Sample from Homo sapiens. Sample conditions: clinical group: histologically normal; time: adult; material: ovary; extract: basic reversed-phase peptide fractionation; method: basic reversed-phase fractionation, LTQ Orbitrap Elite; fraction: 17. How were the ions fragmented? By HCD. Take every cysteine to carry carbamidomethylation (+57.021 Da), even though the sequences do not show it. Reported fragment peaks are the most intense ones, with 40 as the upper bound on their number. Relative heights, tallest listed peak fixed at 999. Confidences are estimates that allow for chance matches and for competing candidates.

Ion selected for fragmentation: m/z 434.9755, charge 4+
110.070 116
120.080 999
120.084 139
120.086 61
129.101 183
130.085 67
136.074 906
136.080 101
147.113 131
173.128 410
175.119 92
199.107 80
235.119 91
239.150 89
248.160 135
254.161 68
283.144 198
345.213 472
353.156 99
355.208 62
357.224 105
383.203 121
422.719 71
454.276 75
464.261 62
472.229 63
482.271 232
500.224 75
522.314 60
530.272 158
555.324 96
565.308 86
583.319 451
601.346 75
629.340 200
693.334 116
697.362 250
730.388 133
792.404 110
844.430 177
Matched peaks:
110.070: H immonium
120.080: F immonium
129.101: y1-H2O
130.085: y1-NH3
136.074: Y immonium
147.113: y1
173.128: a2
199.107: internal-PT
235.119: internal-HP
248.160: y2
254.161: internal-RP
345.213: y3
353.156: internal-NTH
357.224: b3
383.203: internal-RPE
422.719: y7++
454.276: b4
464.261: y4-H2O
482.271: y4
500.224: internal-FNTH
530.272: internal-RPEF
555.324: a5
565.308: b5-H2O
583.319: b5
697.362: y6
730.388: b6
844.430: y7
Proposed sequence: TVRPEFYFNTHPTK (0.99)
PTMs: none
Formula: C81H117N21O22
Calculated monoisotopic mass: 1735.8682 Da